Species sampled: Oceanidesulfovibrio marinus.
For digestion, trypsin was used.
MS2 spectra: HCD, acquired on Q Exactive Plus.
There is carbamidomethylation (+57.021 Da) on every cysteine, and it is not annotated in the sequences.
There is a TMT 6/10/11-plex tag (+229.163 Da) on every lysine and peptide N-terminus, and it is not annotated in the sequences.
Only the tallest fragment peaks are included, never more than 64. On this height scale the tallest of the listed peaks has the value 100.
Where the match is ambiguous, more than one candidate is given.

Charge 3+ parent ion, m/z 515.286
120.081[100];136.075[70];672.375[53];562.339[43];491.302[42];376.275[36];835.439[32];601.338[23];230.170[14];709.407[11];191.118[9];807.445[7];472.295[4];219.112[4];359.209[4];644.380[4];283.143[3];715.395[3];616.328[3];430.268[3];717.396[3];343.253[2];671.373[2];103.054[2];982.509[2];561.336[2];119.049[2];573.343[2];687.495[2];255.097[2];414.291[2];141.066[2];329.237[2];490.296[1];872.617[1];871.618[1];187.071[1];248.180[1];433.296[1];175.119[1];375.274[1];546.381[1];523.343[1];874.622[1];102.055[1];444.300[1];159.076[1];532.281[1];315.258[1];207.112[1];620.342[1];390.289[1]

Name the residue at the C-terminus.
Lysine, symbol K.

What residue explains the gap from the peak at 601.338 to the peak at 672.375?
For a gap of 71.037, the match is alanine (A), with residue mass 71.037.

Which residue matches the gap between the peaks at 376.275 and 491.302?
Gap: 115.027 | Match: aspartate (D) | Residue mass: 115.027

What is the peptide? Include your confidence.
1. ELEAYFADK - firm

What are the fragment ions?
102.055: imm. E, 120.081: imm. F, 136.075: imm. Y, 159.076: internal AD-CO, 187.071: internal AD, 191.118: internal FA-CO, 219.112: internal FA, 230.170: whole tag, 359.209: b1, 376.275: y1, 444.300: a2, 472.295: b2, 491.302: y2, 562.339: y3, 573.343: a3, 601.338: b3, 644.380: a4, 672.375: b4, 709.407: y4, 807.445: a5, 835.439: b5, 982.509: b6

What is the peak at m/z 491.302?
The ion observed at m/z 491.302 is y2. It represents the last 2 residues (DK), charge 1+.